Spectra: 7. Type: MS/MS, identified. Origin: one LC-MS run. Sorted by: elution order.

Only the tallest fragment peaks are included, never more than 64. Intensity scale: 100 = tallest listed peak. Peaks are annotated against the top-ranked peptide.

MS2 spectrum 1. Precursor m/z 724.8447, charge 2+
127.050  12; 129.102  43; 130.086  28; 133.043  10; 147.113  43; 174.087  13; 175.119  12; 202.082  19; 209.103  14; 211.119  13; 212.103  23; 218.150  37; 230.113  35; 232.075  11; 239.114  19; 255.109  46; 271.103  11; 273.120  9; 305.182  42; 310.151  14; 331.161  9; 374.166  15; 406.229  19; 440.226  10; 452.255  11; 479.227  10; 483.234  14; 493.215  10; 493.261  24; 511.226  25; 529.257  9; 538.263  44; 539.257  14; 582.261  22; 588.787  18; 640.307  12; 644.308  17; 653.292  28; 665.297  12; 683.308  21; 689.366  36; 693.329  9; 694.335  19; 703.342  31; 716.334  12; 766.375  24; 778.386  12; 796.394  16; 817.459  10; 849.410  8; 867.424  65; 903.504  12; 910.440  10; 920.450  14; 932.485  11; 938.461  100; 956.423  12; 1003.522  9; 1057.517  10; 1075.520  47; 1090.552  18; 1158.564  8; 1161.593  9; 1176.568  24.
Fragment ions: y1 +K at 147.113; y2 +A at 218.150; y3 +S at 305.182; y4 +T at 406.229; y5 +S at 493.261; y6 +C[+57.0215] at 653.292; y7 +L at 766.375; y8 +T at 867.424; y9 +A at 938.461; y10 +H at 1075.520; y10++ at 538.263; y11 +T at 1176.568; y11++ at 588.787; b2 +[+43.0058]-TQ at 273.120; b3 +T at 374.166; b4 +H at 511.226; b5 +A at 582.261; b6 +T at 683.308; b7 +L at 796.394; b8 +C[+57.0215] at 956.423; y1-H2O at 129.102; y1-NH3 at 130.086; y8-H2O at 849.410; y9-H2O at 920.450; y10-H2O at 1057.517; y10-H2O++ at 529.257; y11-H2O at 1158.564; y12-NH3++ at 644.308; b2-H2O at 255.109; b4-H2O at 493.215; b6-H2O at 665.297; b7-H2O at 778.386; a4 at 483.234; precursor-NH3++ at 716.334; HA internal at 209.103; TH-CO internal at 211.119; QT-H2O internal at 212.103; QT internal at 230.113; TH internal at 239.114; THA internal at 310.151; Imm-C(cam) at 133.043
First choice: [+43.0058]-TQTHATLC[+57.0215]STSAK
Confidence: 0.99

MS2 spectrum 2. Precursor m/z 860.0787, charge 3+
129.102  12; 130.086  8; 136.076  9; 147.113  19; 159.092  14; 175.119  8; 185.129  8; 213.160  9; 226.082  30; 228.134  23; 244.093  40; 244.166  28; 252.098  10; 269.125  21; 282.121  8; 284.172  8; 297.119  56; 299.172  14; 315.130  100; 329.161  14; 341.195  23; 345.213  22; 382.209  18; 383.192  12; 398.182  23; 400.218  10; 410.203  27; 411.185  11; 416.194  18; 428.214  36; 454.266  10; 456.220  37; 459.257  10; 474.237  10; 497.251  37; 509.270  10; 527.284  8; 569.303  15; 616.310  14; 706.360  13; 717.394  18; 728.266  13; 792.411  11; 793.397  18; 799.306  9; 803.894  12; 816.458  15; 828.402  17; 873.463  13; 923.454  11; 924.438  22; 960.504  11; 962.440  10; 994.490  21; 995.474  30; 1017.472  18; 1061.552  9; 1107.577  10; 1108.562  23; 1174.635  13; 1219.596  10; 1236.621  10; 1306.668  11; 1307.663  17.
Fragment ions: y1 +K at 147.113; y2 +H at 284.172; y3 +G at 341.195; y4 +N[+0.9840] at 456.220; y5 +L at 569.303; y6 +H at 706.360; y7 +S at 793.397; y8 +M at 924.438; y9 +A at 995.474; y10 +L at 1108.562; y11 +Q at 1236.621; y12 +A at 1307.663; y15++ +GNQ at 803.894; y18++ +MAD at 962.440; b2 +EN at 244.093; b3 +A at 315.130; b4 +L at 428.214; b5 +V at 527.284; y1-H2O at 129.102; y1-NH3 at 130.086; y11-NH3 at 1219.596; y19-H2O++ at 1017.472; b2-H2O at 226.082; b3-H2O at 297.119; b4-H2O at 410.203; b4-NH3 at 411.185; b5-H2O at 509.270; a4 at 400.218; AL internal at 185.129; LV internal at 213.160; VQ internal at 228.134; NAL internal at 299.172
First choice: ENALVQMADGNQAQLAMSHLN[+0.9840]GHK
Confidence: 0.99

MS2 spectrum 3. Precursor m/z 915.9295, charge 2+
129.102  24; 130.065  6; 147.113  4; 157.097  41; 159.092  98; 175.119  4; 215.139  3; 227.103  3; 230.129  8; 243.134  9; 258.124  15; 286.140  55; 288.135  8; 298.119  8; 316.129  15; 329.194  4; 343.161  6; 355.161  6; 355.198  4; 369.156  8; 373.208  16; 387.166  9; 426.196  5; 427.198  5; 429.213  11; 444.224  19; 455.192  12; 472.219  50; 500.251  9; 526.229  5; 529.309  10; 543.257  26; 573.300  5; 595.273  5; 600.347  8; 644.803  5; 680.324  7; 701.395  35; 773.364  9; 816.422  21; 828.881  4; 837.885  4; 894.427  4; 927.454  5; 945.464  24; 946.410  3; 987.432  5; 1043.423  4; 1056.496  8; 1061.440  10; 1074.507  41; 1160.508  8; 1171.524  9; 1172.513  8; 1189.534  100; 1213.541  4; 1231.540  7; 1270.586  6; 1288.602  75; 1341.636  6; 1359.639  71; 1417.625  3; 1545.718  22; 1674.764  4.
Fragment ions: y1 +K at 147.113; y3 +PE at 373.208; y4 +R at 529.309; y5 +A at 600.347; y6 +T at 701.395; y7 +D at 816.422; y8 +E at 945.464; y9 +E at 1074.507; y10 +D at 1189.534; y10++ at 595.273; y11 +V at 1288.602; y11++ at 644.803; y12 +A at 1359.639; y12++ at 680.324; y13 +W at 1545.718; y13++ at 773.364; y14 +E at 1674.764; y14++ at 837.885; b1 +[+43.0058]-L at 157.097; b2 +E at 286.140; b3 +W at 472.219; b4 +A at 543.257; y3-H2O at 355.198; y8-H2O at 927.454; y9-H2O at 1056.496; y10-H2O at 1171.524; y10-NH3 at 1172.513; y11-H2O at 1270.586; y12-H2O at 1341.636; y14-H2O++ at 828.881; a1 at 129.102; a3 at 444.224; PE internal at 227.103; WA-CO internal at 230.129; WA internal at 258.124; EW-CO internal at 288.135; EW-H2O internal at 298.119; EW internal at 316.129; TAR internal at 329.194; EWA-H2O internal at 369.156; EWA internal at 387.166; Imm-W at 159.092
First choice: [+43.0058]-LEWAVDEEDTARPEK
Confidence: 0.99

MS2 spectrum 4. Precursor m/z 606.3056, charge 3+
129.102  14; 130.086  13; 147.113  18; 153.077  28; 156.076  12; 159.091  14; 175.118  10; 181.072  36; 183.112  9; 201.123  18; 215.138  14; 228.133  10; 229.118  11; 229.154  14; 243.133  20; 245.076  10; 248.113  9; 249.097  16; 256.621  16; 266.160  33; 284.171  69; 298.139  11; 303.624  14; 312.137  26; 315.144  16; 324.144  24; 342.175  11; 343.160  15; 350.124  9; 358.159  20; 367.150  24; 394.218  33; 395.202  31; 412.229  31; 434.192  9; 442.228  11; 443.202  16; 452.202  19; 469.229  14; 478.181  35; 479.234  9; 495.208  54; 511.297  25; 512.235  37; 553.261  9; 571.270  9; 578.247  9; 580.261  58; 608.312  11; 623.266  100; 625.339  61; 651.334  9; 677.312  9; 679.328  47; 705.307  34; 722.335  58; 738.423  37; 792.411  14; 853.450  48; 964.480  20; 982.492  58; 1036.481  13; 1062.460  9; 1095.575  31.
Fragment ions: y1 +K at 147.113; y2 +H at 284.171; y3 +Q at 412.229; y4 +V at 511.297; y5 +N at 625.339; y6 +I at 738.423; y7 +D at 853.450; y8 +E at 982.492; y9 +L at 1095.575; b1 +[+43.0058]-H at 181.072; b2 +W at 367.150; b3 +Q at 495.208; b4 +Q at 623.266; b4++ at 312.137; b5 +V at 722.335; y1-H2O at 129.102; y1-NH3 at 130.086; y2-H2O at 266.160; y3-H2O at 394.218; y3-NH3 at 395.202; y5-NH3 at 608.312; b3-NH3 at 478.181; b4-NH3++ at 303.624; b5-NH3 at 705.307; b8-NH3 at 1062.460; a1 at 153.077; DI-CO internal at 201.123; LE-CO internal at 215.138; QV internal at 228.133; DI internal at 229.118; LE internal at 243.133; ED internal at 245.076; WQ internal at 315.144; NVQ internal at 342.175; DIN internal at 343.160; LED internal at 358.159; DINV internal at 442.228; WQQ internal at 443.202; NVQH internal at 479.234; Imm-W at 159.091
First choice: [+43.0058]-HWQQVLEDINVQHK
Confidence: 0.99

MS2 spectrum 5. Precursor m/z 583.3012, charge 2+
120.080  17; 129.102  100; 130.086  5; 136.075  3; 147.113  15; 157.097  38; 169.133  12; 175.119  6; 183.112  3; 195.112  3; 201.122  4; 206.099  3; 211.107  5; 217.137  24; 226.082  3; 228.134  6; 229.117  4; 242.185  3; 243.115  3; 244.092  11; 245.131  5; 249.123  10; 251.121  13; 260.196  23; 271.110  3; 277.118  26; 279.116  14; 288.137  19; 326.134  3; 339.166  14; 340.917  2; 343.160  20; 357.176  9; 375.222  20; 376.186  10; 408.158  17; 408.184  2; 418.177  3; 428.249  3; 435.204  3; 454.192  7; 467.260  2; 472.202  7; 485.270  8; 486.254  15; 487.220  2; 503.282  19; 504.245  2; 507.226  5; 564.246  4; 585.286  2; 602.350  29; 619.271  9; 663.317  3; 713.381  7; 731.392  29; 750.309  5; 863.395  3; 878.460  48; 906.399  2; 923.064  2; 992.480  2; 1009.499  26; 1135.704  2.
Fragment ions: y1 +K at 147.113; y2 +L at 260.196; y3 +D at 375.222; y4 +Q at 503.282; y5 +V at 602.350; y6 +E at 731.392; y7 +F at 878.460; y8 +M at 1009.499; b1 +[+43.0058]-I at 157.097; b2 +M at 288.137; b3 +F at 435.204; b4 +E at 564.246; b5 +V at 663.317; b7 +QD at 906.399; y1-NH3 at 130.086; y2-H2O at 242.185; y4-H2O at 485.270; y4-NH3 at 486.254; y6-H2O at 713.381; y8-NH3 at 992.480; a1 at 129.102; EV-CO internal at 201.122; EV-H2O internal at 211.107; VQ internal at 228.134; EV internal at 229.117; QD internal at 244.092; FE-CO internal at 249.123; MF-CO internal at 251.121; FE internal at 277.118; MF internal at 279.116; EVQ-H2O internal at 339.166; VQD internal at 343.160; EVQ internal at 357.176; FEV internal at 376.186; MFE internal at 408.158; EVQD internal at 472.202; FEVQ internal at 504.245; MFEV internal at 507.226; Imm-F at 120.080
First choice: [+43.0058]-IMFEVQDLK
Confidence: 0.99

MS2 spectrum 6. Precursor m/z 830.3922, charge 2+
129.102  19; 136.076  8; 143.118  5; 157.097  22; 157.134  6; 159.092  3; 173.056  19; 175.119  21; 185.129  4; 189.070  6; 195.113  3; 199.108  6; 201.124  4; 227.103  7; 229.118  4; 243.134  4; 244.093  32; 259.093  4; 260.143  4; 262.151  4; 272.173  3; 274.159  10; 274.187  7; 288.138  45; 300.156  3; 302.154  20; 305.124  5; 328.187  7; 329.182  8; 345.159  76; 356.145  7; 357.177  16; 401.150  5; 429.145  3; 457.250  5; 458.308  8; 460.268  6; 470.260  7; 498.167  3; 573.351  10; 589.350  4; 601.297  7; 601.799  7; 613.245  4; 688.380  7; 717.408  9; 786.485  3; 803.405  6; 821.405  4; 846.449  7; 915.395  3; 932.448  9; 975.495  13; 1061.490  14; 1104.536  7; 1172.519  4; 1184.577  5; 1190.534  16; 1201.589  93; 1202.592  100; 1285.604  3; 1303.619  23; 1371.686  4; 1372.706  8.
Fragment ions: y1 +R at 175.119; y2 +V at 274.187; y3 +W at 460.268; y4 +L at 573.351; y5 +D at 688.380; y6 +D at 803.405; y7 +E at 932.448; y8 +E at 1061.490; y9 +E at 1190.534; y10 +L at 1303.619; b1 +[+43.0058]-E at 173.056; b2 +A at 244.093; b3 +I at 357.177; b4 +L at 470.260; y9-H2O at 1172.519; y10-H2O at 1285.604; a3 at 329.182; Imm-W at 159.092
First choice: [+43.0058]-EAILEEEDDLWVR
Confidence: 0.90

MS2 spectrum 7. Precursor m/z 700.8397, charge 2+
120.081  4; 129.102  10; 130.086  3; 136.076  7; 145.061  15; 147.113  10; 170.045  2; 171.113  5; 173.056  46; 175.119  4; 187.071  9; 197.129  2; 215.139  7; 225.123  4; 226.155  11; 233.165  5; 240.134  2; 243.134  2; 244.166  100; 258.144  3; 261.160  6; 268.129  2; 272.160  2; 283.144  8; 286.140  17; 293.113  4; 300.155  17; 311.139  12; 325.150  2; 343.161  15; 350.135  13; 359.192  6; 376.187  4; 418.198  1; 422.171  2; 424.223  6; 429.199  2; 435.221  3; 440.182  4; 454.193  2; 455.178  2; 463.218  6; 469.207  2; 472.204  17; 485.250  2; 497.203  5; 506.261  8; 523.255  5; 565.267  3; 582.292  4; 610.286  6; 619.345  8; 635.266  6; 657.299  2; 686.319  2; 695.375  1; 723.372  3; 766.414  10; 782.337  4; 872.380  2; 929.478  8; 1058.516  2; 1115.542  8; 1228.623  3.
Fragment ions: y1 +K at 147.113; y2 +P at 244.166; y3 +D at 359.192; y4 +F at 506.261; y5 +L at 619.345; y6 +F at 766.414; y7 +Y at 929.478; y8 +E at 1058.516; y9 +G at 1115.542; y10 +L at 1228.623; b1 +[+43.0058]-E at 173.056; b2 +L at 286.140; b3 +G at 343.161; b4 +E at 472.204; b5 +Y at 635.266; b6 +F at 782.337; y1-H2O at 129.102; y1-NH3 at 130.086; y2-H2O at 226.155; b2-H2O at 268.129; b3-H2O at 325.150; b4-H2O at 454.193; a1 at 145.061; a2 at 258.144; LG internal at 171.113; GE internal at 187.071; FL-CO internal at 233.165; FL internal at 261.160; YF-CO internal at 283.144; EY internal at 293.113; LGE internal at 300.155; YF internal at 311.139; GEY internal at 350.135; LFD internal at 376.187; EYF-H2O internal at 422.171; YFL internal at 424.223; EYF internal at 440.182; LGEY internal at 463.218; GEYF internal at 497.203; FLFD internal at 523.255; Imm-F at 120.081; Imm-Y at 136.076
First choice: [+43.0058]-ELGEYFLFDPK
Confidence: 0.99

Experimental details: Species: Homo sapiens. Recorded for this sample: clinical group: histologically normal; time: adult; material: CD4+ T cells; extract: basic reversed-phase peptide fractionation; method: basic reversed-phase fractionation, LTQ Orbitrap Elite; fraction: 24. The peptides result from digestion with trypsin. Peptides were fragmented with HCD.